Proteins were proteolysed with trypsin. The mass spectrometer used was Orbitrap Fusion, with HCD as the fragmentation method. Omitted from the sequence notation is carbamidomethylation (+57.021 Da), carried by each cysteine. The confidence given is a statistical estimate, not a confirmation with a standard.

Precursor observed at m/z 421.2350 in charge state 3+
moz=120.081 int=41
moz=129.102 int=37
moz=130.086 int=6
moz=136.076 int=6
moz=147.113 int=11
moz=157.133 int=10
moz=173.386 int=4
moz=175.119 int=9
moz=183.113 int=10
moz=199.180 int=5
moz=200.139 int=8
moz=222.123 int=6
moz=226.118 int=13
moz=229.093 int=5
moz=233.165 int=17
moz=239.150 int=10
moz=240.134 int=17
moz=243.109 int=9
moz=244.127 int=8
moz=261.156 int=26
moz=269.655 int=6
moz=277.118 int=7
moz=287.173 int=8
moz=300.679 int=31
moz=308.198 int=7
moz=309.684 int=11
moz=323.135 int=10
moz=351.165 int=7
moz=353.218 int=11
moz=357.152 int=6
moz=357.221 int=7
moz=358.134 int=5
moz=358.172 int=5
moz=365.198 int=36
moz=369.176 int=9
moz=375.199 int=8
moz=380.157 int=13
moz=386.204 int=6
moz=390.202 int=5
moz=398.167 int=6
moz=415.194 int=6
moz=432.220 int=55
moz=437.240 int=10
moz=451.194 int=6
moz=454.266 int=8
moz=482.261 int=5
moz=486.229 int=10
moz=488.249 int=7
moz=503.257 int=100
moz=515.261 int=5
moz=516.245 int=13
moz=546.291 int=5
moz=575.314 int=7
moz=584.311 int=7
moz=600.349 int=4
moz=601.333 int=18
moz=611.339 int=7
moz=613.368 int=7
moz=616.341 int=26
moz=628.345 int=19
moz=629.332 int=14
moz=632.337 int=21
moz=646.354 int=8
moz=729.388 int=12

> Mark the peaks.
503.257,y4
120.081,immonium F
129.102,y1-H2O
261.156,b2
616.341,y5
628.345,b6-H2O
233.165,a2
629.332,b6-NH3
147.113,y1
486.229,y4-NH3
244.127,y2-NH3
646.354,b6
375.199,b3
575.314,b5
386.204,internal NSLA
130.086,y1-NH3
357.152,internal NQN
358.172,b3-NH3

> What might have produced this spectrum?
FLNSLALNQNK 99%

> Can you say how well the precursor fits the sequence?
Referenced to the computed m/z of 421.2348, the error is +0.4 ppm.